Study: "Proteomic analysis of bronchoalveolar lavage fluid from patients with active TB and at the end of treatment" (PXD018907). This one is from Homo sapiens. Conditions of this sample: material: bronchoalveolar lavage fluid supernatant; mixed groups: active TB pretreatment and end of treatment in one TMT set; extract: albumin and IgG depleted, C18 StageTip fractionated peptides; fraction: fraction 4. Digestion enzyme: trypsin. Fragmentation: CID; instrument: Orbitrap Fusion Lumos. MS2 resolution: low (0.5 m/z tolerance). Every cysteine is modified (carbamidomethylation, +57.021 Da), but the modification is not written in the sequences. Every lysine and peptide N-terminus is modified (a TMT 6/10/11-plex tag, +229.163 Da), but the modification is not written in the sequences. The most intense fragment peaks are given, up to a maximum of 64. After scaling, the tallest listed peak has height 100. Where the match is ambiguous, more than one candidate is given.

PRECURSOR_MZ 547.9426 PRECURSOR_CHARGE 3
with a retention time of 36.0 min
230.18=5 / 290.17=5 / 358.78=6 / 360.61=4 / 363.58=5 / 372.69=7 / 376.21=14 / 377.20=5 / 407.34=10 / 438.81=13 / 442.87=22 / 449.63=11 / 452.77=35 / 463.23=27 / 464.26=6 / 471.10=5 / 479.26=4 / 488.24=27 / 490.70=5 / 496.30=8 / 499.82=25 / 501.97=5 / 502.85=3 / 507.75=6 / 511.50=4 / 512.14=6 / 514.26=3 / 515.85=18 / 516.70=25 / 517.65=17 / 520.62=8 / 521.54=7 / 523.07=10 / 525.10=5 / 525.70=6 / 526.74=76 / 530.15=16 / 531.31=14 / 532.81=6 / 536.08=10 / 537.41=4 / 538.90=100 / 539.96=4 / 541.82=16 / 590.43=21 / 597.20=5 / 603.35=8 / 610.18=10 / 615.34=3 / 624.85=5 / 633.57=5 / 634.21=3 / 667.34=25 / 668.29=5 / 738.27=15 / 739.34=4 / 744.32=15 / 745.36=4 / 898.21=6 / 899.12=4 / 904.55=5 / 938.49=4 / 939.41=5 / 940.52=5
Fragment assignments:
mz,ion
376.21,y(1)
449.63,y(6)^2
452.77,b(5)^2
463.23,y(2)
464.26,y(2) isotope
488.24,b(6)^2
496.30,b(2)
516.70,b(7)^2
523.07,y(7)^2
590.43,b(8)^2
597.20,b(3)
610.18,y(3)
667.34,y(4)
668.29,y(4) isotope
738.27,y(5)
739.34,y(5) isotope
744.32,b(4)
745.36,b(4) isotope
Proposed peptides: {"EHTFCAGM(+15.99)SK": "near certain, 99%"}
Theoretical neutral mass: 1640.8056 Da; Mass error: +0.2 ppm; Backbone bonds with an ion: 8 of 9; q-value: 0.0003; Source protein: Haptoglobin (HP, P00738); Taxon: Homo sapiens; Precursor neutral mass: 1640.806 Da; Residues the ladder does not order: E1-H2